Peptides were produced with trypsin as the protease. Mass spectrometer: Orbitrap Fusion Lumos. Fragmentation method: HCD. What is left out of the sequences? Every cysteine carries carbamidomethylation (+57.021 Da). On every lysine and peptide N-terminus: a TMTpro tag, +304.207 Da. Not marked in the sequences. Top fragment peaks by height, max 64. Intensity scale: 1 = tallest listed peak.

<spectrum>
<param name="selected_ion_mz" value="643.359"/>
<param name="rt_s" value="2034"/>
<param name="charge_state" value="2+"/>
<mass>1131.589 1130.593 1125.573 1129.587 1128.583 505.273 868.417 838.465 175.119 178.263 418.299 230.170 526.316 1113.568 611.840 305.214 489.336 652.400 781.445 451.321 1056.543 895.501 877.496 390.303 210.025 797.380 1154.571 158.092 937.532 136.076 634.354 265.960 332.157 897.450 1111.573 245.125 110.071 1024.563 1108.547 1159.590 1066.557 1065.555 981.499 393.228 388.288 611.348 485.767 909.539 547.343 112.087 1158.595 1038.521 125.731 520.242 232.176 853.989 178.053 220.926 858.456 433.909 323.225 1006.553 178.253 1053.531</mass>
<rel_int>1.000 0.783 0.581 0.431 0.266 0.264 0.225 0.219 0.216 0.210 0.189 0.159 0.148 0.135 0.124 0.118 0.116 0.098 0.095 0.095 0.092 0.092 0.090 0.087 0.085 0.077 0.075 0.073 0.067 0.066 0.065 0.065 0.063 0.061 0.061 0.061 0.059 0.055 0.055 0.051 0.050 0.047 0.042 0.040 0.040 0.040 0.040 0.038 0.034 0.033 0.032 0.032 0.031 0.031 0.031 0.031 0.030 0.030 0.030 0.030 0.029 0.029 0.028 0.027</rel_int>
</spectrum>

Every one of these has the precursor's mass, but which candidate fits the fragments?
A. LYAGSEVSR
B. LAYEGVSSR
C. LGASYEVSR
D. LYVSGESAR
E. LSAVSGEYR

Answer: B, LAYEGVSSR.

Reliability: almost certain, 99%
Fragment assignments: y5 505.273 | y8 868.417 | b5 838.465 | y1 175.119 | b1 418.299 | tag ion 305.214 | b2 489.336 | b3 652.400 | b4 781.445 | a1 390.303 | y7 797.380 | y1-NH3 158.092 | b6 937.532 | imm Y 136.076 | prec-H2O++ 634.354 | y3-NH3 332.157 | y2-NH3 245.125 | b7 1024.563 | a6 909.539 | imm R-NH3 112.087 | b7-H2O 1006.553